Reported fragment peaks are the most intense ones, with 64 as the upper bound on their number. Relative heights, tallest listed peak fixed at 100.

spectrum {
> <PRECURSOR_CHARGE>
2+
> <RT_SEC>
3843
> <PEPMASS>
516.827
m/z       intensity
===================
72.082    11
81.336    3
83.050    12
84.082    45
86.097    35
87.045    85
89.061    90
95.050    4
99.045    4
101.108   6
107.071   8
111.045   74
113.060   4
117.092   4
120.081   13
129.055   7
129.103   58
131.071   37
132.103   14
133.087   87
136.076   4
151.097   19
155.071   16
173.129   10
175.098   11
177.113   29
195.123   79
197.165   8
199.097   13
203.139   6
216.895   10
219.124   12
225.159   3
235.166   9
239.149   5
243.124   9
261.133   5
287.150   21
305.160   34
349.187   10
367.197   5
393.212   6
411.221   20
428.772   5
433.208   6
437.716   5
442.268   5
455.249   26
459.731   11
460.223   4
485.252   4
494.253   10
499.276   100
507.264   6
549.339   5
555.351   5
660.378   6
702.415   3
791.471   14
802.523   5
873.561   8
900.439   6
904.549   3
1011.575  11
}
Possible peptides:
1. KLLEKAFAI, strong
Formula: C50H85N11O12 | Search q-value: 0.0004 | Taxon: Homo sapiens | Order not shown by the fragments: L3-E4, K5-F7
Identified fragments: K-NH3 immonium at 84.08, L/I immonium at 86.10, a1+ at 101.11, F immonium at 120.08, y1+ at 132.10, y2+ at 203.14, b2-NH3+ at 225.16, b8-H2O++ at 442.27, y5+ at 549.34, y6-H2O+ at 660.38, y7+ at 791.47, y8+ at 904.55

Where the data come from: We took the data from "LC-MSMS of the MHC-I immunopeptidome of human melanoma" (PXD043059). Derived from Homo sapiens. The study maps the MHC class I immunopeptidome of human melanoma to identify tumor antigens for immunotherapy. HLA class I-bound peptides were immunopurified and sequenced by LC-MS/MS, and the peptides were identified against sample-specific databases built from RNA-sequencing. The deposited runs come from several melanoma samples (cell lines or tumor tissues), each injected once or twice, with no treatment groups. The analysis was done without digesting the sample with a protease. Instrument: orbitrap.